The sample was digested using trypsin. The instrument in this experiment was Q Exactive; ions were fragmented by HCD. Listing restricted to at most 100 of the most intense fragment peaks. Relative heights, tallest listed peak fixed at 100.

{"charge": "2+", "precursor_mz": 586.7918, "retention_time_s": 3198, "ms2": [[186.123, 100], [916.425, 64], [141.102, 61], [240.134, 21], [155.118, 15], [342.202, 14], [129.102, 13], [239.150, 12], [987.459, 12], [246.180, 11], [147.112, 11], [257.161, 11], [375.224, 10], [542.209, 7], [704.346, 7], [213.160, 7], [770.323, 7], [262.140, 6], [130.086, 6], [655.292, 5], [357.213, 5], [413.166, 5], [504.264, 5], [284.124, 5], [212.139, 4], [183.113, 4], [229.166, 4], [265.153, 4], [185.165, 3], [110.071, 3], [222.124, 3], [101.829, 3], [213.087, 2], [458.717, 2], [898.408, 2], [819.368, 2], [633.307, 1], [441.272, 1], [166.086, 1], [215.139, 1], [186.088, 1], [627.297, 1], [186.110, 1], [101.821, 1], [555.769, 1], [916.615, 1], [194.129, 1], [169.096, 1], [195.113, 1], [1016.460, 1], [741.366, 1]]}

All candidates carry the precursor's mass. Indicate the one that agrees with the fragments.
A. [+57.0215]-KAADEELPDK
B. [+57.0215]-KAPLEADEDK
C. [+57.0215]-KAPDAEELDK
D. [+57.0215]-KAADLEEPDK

Option C, [+57.0215]-KAPDAEELDK.

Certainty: 90%
Interpreted peaks:
- y1-H2O, 129.10
- y1-NH3, 130.09
- int. AP-CO, 141.10
- y1, 147.11
- int. AP, 169.10
- b1, 186.12
- int. PD, 213.09
- a2, 229.17
- b2-H2O, 239.15
- b2-NH3, 240.13
- b2, 257.16
- y2, 262.14
- int. APD, 284.12
- y3-H2O, 357.21
- y3, 375.22
- int. PDAE, 413.17
- y8^2+, 458.72
- y4, 504.26
- int. PDAEE, 542.21
- y5, 633.31
- int. PDAEEL, 655.29
- y6, 704.35
- y7, 819.37
- y8-H2O, 898.41
- y8, 916.43
- y9, 987.46